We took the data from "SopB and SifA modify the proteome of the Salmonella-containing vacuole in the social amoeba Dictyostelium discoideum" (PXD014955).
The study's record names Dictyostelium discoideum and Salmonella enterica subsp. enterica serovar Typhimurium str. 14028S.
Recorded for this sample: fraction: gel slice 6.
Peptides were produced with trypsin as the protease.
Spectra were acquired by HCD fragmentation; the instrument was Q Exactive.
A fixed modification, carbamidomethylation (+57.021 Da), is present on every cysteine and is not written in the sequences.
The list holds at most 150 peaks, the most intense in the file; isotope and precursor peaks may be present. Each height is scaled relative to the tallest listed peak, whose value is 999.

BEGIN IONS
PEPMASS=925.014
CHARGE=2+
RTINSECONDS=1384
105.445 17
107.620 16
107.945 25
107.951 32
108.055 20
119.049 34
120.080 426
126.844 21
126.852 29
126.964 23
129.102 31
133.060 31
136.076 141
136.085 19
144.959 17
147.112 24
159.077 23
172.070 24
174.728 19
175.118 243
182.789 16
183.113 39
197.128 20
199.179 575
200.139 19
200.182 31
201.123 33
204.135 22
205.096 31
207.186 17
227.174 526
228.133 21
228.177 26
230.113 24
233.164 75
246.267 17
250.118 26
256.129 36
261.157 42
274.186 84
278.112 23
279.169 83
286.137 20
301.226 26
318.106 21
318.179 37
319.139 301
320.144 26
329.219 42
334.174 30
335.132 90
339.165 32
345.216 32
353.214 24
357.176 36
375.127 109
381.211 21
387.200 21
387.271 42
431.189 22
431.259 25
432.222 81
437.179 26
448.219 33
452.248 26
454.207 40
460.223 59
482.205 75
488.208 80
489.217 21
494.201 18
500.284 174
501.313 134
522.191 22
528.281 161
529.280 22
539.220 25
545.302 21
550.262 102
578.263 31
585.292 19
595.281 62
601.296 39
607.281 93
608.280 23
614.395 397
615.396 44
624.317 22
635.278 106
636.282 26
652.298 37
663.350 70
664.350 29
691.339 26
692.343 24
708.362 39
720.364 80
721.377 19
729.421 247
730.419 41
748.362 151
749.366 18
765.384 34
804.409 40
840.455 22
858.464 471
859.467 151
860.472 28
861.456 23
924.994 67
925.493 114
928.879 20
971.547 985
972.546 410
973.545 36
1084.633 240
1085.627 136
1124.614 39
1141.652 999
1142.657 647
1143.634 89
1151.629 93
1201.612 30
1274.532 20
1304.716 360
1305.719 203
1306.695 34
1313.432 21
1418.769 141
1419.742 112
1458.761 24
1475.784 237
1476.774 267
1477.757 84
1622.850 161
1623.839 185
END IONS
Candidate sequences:
  ILFGNYGIIEDLNIVR: 99%
Modifications: none
Molecular formula: C86H137N21O24
Backbone bonds with an ion: 14 of 15
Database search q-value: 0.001
Protein: RNA-binding region RNP-1 domain-containing protein (DDB_G0270634, Q55D63)
Protein positions: 124-139
Observed mass: 1848.013 Da
Order taken from the database: none
Identified fragments: imm F 120.080; imm Y 136.076; int GN 172.070; y1 175.118; a2 199.179; int LN-CO 200.139; a2+i 200.182; int FG 205.096; b2 227.174; int LN 228.133; b2+i 228.177; int LF-CO 233.164; int NY-CO 250.118; int LF 261.157; y2 274.186; int NY 278.112; int LFG 318.179; int FGN 319.139; int FGN+i 320.144; int YGI 334.174; int GNY 335.132; y3 387.271; b4 431.259; int LFGN 432.222; int NYGI 448.219; y4 501.313; b5-NH3 528.281; b5-NH3+i 529.280; b5 545.302; y5 614.395; y5+i 615.396; b6-NH3 691.339; b6 708.362; y6 729.421; y6+i 730.419; b7-NH3 748.362; b7-NH3+i 749.366; b7 765.384; y7-H2O 840.455; y7 858.464; y7+i 859.467; y7+2i 860.472; b8-NH3 861.456; y8 971.547; y8+i 972.546; y8+2i 973.545; y9 1084.633; y10-NH3 1124.614; y10 1141.652; y10+i 1142.657; y11 1304.716; y11+i 1305.719; y12 1418.769; y13-NH3 1458.761; y13 1475.784; y13+i 1476.774; y14 1622.850